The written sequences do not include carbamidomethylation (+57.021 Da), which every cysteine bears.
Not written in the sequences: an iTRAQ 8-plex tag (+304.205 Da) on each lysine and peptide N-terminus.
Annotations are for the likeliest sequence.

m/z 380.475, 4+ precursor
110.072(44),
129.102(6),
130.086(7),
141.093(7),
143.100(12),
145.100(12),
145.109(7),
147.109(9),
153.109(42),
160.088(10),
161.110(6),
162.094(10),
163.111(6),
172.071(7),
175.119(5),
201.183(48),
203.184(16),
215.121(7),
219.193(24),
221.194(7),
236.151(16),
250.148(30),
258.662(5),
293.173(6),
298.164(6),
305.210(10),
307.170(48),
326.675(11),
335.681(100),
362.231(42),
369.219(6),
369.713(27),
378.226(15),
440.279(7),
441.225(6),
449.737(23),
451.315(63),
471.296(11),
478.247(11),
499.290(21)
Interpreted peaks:
m/z 451.315: y1
m/z 362.231: b1
m/z 499.290: b2
m/z 250.148: b2²⁺
m/z 307.170: b3²⁺
m/z 335.681: b4²⁺
m/z 449.737: b6²⁺
m/z 478.247: b7²⁺
m/z 298.164: b3-H2O²⁺
m/z 326.675: b4-H2O²⁺
m/z 441.225: b6-NH3²⁺
m/z 471.296: a2
m/z 172.071: int NG
m/z 110.072: immonium H
m/z 305.210: cleaved tag
Matches:
  GHNGLDGLK (0.99)
Modifications: only the fixed ones
Chemical formula: C52[13C]14H111N19[15N]2O19
Monoisotopic mass: 1517.8775 Da
Intensity explained: 57%
Backbone bonds with an ion: 7 of 8
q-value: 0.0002
Source protein: Collagen alpha-2(I) chain (COL1A2, P08123)
Measured neutral mass: 1517.871 Da

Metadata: Sample organism: Homo sapiens. Conditions of this sample: material: uterosacral ligament connective tissue. The protease used was trypsin. The experiment used Q Exactive as its mass spectrometer.